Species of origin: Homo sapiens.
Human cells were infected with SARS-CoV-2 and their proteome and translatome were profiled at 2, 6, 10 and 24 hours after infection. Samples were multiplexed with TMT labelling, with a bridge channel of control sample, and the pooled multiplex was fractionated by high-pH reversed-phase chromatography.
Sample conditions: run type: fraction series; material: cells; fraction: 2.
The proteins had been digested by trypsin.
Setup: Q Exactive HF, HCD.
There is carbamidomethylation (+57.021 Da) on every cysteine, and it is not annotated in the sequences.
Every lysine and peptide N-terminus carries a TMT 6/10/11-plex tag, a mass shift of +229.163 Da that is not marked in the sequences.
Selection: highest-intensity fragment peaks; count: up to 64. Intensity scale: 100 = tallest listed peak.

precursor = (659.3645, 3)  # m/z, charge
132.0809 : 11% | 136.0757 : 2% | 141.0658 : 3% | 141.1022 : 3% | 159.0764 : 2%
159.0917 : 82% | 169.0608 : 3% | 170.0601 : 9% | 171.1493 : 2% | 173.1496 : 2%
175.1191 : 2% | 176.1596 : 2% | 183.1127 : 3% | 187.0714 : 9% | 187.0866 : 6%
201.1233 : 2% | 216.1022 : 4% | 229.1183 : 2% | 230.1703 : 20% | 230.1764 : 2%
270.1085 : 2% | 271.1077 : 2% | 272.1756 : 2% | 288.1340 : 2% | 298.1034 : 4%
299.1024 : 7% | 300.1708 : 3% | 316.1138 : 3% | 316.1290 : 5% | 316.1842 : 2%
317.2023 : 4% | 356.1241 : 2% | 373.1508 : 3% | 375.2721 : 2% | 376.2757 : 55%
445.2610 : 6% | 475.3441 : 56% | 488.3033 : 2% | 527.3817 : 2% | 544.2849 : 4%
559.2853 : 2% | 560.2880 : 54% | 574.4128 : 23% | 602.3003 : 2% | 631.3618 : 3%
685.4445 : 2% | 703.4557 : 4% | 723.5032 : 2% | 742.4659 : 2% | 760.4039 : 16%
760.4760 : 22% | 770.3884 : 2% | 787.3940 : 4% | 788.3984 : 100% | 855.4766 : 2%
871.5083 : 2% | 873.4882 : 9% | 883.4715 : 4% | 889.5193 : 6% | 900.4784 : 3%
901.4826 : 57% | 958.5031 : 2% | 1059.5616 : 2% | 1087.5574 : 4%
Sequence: SQDVELWEGEVVK
Conf.: 99%
Next best: none in contention
PTMs: only the fixed ones; Molecular formula: C83[13C]8H144N18[15N]2O28; Backbone bonds with an ion: 11 of 12; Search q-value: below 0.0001; Protein match: LIM domain and actin-binding protein 1 (LIMA1, Q9UHB6); Organism: Homo sapiens; Order taken from the database: V4-E5
Matched peaks:
159.08 int EG-CO
159.09 imm. W
169.06 int EG-H2O
187.07 int EG
201.12 int VE-CO
229.12 int VE
230.17 whole tag
272.18 int LW-CO
288.13 int WE-CO
298.10 int EGE-H2O
300.17 int LW
316.11 int EGE
316.13 int WE
317.20 b1
373.15 int WEG
376.28 y1
445.26 b2
475.34 y2
560.29 b3
574.41 y3
685.44 y4-H2O
703.46 y4
742.47 y5-H2O
760.40 a5
760.48 y5
770.39 b5-H2O
788.40 b5
871.51 y6-H2O
873.49 a6
883.47 b6-H2O
889.52 y6
901.48 b6
1059.56 a7
1087.56 b7